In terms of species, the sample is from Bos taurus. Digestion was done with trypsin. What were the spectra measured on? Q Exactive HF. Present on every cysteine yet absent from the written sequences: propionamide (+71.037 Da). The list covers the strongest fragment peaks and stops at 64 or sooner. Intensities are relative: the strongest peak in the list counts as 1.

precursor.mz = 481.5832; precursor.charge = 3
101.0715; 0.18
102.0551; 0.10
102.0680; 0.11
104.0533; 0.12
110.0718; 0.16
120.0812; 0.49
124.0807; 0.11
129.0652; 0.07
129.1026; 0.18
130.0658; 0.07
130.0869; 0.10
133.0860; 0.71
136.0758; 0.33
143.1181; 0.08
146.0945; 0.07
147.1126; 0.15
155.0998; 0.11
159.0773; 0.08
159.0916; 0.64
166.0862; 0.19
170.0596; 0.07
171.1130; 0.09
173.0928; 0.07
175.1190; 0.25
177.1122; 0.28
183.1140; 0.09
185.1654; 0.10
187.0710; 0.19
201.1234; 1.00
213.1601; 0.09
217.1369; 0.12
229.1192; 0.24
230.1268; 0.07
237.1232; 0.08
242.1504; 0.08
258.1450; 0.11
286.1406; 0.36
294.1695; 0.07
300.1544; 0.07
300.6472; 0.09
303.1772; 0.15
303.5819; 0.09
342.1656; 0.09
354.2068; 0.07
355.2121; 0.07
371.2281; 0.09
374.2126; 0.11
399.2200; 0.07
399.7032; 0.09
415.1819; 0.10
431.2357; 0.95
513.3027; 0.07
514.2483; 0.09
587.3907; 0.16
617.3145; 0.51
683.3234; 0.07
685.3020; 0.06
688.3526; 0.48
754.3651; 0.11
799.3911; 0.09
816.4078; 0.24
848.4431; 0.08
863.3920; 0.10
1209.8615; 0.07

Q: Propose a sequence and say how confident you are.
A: DLGEVLQAWGAGAR
How sure: high
Other candidates: none

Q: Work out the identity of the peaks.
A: 101.0715: immonium Q; 102.0551: immonium E; 129.0652: GA internal; 143.1181: LG-CO internal; 159.0773: GE-CO internal; 159.0916: immonium W; 171.1130: LG internal; 175.1190: y1; 185.1654: VL-CO internal; 187.0710: GE internal; 201.1234: a2; 213.1601: VL internal; 229.1192: b2; 242.1504: LQ internal; 258.1450: a3; 286.1406: b3; 300.1544: LGE internal; 300.6472: y6-NH3 2+; 303.1772: y3; 374.2126: y4; 399.2200: LGEV internal; 415.1819: b4; 431.2357: y5; 514.2483: b5; 617.3145: y6; 688.3526: y7; 799.3911: y8-NH3; 816.4078: y8

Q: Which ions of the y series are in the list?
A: y1, y3, y4, y5, y6, y7 and y8.

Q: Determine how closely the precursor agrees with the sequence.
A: theoretical_mz=481.5844; error=-2.5 ppm.

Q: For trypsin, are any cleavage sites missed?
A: No site was missed.

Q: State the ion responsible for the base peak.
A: The signal at m/z 201.1234 corresponds to a2, namely the first 2 residues (DL), charge 1+, minus CO.